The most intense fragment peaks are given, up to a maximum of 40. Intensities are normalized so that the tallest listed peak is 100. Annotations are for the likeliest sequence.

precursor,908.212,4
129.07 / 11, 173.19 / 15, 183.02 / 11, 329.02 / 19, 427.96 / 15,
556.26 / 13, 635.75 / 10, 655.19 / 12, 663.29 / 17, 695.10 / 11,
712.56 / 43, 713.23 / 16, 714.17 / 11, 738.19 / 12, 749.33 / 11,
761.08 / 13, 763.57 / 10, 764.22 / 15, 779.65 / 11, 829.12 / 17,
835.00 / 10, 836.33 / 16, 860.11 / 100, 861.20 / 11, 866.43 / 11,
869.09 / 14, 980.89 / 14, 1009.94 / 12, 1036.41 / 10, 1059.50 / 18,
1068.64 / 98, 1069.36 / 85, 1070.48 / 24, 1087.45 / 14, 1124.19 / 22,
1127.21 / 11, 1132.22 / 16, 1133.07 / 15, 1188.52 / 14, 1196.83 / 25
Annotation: 1068.64 -> y18 2+, 712.56 -> y18 3+, 1196.83 -> y20 2+, 329.02 -> b3, 655.19 -> b6, 860.11 -> b15 2+, 866.43 -> y7-NH3, 1059.50 -> y18-H2O 2+, 183.02 -> b2-H2O, 836.33 -> b8-H2O, 427.96 -> b4 or b8 2+, 556.26 -> y4 or b5
Possible peptides: {"TVQVQVQAQQQQQPQQQQATQQQSQQAPQRR": 0.90}
PTMs: none
Chemical formula: C147H245N55O53
Monoisotopic mass: 3628.8167 Da
Share of listed intensity explained: 46%
Bond coverage: 5 of 30
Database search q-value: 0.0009
Protein match: Negative elongation factor A (Nelf-A, Q86NP2)
Measured neutral mass: 3628.819 Da
Residues whose order the peaks leave open: T1-Q3, V4-V6, Q7-Q11, P14-Q15, Q16-R31

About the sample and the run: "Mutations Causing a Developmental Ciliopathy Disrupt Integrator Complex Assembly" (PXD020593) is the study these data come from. The study covers Drosophila melanogaster and Homo sapiens. Peptides were produced with trypsin as the protease. Instrument used: Orbitrap Fusion. Fragment tolerance: 0.5 m/z.